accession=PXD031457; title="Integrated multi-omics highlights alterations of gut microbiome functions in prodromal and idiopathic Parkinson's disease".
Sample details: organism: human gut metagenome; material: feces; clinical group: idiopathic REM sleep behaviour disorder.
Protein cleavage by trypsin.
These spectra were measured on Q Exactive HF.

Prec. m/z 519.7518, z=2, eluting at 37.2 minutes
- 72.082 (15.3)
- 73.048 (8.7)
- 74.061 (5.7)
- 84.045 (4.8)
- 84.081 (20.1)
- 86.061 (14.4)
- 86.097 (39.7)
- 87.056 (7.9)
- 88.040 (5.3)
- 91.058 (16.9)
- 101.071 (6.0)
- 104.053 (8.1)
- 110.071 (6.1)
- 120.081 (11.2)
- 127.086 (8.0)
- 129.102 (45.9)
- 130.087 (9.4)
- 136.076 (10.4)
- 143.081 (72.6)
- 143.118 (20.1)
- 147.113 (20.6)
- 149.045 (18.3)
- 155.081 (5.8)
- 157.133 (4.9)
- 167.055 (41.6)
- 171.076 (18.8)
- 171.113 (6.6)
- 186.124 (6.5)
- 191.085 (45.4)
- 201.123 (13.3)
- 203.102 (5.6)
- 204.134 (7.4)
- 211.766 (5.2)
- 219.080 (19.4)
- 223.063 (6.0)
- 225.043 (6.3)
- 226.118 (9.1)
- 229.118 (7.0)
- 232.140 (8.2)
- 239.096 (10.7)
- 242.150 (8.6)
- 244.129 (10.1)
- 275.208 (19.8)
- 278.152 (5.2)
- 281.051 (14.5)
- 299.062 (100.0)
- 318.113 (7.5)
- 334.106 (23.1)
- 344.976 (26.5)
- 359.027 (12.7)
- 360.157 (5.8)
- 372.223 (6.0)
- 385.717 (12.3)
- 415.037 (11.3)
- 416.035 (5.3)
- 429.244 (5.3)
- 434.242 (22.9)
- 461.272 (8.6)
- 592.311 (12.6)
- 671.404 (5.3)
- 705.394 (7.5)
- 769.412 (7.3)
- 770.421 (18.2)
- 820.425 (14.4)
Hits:
- SMDIMADKK, 99%
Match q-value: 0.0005; Residues whose order the peaks leave open: S1-M2, A6-D7
Peak labels: imm. K-NH3 84.081; imm. L/I 86.097; imm. D 88.040; imm. M 104.053; y1-H2O+ 129.102; y1-NH3+ 130.087; y1+ 147.113; a2+ 191.085; b2+ 219.080; y2+ 275.208; MAD internal 318.113; b3+ 334.106; MDI internal 360.157; y3-H2O+ 372.223; y4+ 461.272; y5+ 592.311; y6+ 705.394; y7+ 820.425